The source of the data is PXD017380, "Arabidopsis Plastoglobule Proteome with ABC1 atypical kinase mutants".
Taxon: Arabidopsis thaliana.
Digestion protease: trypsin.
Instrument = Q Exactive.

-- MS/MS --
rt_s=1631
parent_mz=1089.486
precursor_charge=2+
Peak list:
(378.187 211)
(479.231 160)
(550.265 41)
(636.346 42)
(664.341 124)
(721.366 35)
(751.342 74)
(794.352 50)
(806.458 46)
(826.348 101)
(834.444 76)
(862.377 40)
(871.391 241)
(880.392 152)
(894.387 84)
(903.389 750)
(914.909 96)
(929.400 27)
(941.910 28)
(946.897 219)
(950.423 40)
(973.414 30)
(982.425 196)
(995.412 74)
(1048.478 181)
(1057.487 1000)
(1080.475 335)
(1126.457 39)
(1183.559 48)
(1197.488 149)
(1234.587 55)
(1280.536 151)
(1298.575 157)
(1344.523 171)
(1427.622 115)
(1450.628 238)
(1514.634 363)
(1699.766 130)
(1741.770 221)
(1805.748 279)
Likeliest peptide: TIASPGHGIM[Oxidation]AMDESNATC[Propionamide]GK
Match confidence: moderate, 70%
Other candidates: nothing close
Fragment assignments: 378.187: y3, 479.231: y4, 550.265: y5, 636.346: a7, 664.341: b7, 721.366: b8, 751.342: y7, 794.352: y15-CH4SO++, 806.458: a9, 826.348: y15++, 834.444: b9, 862.377: y8-H2O, 871.391: y17-CH4SO++, 880.392: y8, 894.387: y17-H2O++, 903.389: y17++, 946.897: y18++, 950.423: y19-CH4SO++, 973.414: y19-H2O++, 982.425: y19++, 995.412: y9, 1057.487: precursor-CH4SO++, 1080.475: precursor-H2O++, 1126.457: y10, 1183.559: b12, 1197.488: y11, 1234.587: b13-CH4SO, 1298.575: b13, 1344.523: y12, 1427.622: b14, 1450.628: y14-CH4SO, 1514.634: b15, 1699.766: b17, 1741.770: y17-CH4SO, 1805.748: y17